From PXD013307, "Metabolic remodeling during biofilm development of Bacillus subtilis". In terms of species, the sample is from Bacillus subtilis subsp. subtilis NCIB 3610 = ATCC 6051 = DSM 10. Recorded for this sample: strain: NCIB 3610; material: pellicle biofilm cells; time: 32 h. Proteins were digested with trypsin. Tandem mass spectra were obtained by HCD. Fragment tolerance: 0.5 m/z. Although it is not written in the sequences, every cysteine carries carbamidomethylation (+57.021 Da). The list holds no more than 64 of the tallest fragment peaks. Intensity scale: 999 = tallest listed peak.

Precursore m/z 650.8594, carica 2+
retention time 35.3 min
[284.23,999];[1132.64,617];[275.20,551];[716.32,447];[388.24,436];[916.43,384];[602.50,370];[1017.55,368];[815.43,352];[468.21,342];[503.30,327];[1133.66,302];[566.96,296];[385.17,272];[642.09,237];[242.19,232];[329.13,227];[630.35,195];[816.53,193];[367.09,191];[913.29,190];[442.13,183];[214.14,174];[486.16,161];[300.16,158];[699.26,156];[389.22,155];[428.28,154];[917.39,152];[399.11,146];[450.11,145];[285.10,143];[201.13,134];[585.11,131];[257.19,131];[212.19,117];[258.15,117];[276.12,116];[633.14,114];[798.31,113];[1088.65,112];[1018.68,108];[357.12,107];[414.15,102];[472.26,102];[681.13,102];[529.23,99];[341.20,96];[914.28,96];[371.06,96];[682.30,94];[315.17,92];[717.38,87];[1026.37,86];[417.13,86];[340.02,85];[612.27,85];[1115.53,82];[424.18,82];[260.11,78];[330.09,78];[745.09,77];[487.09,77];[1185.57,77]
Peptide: PADTTVNVDIKK
Chance of being right: 99%
Modifications: none
Calculated monoisotopic mass: 1299.7034 Da
Mass error: +0.6 ppm
Explained intensity: 69%
Cleavages seen: 9 of 11
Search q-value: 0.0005
Protein: Spore germination protein GerM (gerM, P39072)
Residues: 130-141
Species: Bacillus subtilis
Measured neutral mass: 1299.704 Da
Residues whose order the peaks leave open: P1-A2
Marked peaks:
[284.23,999] <b3>;[1132.64,617] <y10>;[275.20,551] <y2>;[716.32,447] <y6>;[388.24,436] <y3>;[916.43,384] <y8>;[602.50,370] <y11²⁺ or y5>;[1017.55,368] <y9>;[815.43,352] <y7>;[468.21,342] <b5-H2O>;[503.30,327] <y4>;[1133.66,302] <y10 M+1>;[566.96,296] <y10²⁺>;[385.17,272] <b4>;[642.09,237] <prec-H2O²⁺>;[242.19,232] <?>;[329.13,227] <?>;[630.35,195] <?>;[816.53,193] <y7 M+1>;[367.09,191] <b4-H2O>;[913.29,190] <b9>;[442.13,183] <?>;[214.14,174] <?>;[486.16,161] <b5>;[300.16,158] <?>;[699.26,156] <b7>;[389.22,155] <y3 M+1>;[428.28,154] <?>;[917.39,152] <y8 M+1>;[399.11,146] <?>;[450.11,145] <?>;[285.10,143] <?>;[201.13,134] <?>;[585.11,131] <b6>;[257.19,131] <y2-H2O>;[212.19,117] <?>;[258.15,117] <?>;[276.12,116] <?>;[633.14,114] <?>;[798.31,113] <b8>;[1088.65,112] <?>;[1018.68,108] <y9 M+1>;[357.12,107] <a4>;[414.15,102] <?>;[472.26,102] <?>;[681.13,102] <?>;[529.23,99] <?>;[341.20,96] <?>;[914.28,96] <b9 M+1>;[371.06,96] <?>;[682.30,94] <?>;[315.17,92] <?>;[717.38,87] <y6 M+1>;[1026.37,86] <b10>;[417.13,86] <?>;[340.02,85] <?>;[612.27,85] <?>;[1115.53,82] <y10-NH3>;[424.18,82] <?>;[260.11,78] <?>;[330.09,78] <?>;[745.09,77] <?>;[487.09,77] <?>;[1185.57,77] <y11-H2O>